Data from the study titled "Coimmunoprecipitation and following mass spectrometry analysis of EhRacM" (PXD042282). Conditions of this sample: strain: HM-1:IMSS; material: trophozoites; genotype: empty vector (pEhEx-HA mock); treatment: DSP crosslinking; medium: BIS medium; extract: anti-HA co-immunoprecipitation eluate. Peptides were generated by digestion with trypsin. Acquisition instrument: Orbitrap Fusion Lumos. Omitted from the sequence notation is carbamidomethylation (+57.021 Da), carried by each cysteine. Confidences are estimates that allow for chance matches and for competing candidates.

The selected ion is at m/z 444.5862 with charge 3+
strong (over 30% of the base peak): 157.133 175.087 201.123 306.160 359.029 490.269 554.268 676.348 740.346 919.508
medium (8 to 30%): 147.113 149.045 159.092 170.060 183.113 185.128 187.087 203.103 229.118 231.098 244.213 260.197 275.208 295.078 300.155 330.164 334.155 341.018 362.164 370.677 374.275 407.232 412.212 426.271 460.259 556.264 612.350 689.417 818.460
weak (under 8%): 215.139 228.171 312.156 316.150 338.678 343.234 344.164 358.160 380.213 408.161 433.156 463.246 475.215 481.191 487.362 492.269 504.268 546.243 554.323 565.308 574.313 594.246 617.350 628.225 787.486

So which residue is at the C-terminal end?
Lysine, symbol K.

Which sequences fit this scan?
ALDLTESDIVKK
ID confidence: high
Alternatives: none

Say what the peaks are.
147.113 y1, 157.133 a2, 185.128 b2, 275.208 y2, 300.155 b3, 312.156 internal-DLT-H2O, 316.150 internal-SDI, 330.164 internal-DLT, 374.275 y3, 433.156 internal-TESD, 460.259 y8²⁺, 487.362 y4, 565.308 y10-H2O²⁺, 574.313 y10²⁺, 689.417 y6, 818.460 y7, 919.508 y8

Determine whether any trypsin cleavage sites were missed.
Yes: after K11 (1 in all).

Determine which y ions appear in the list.
y1, y2, y3, y4, y6, y7, y8 and y10.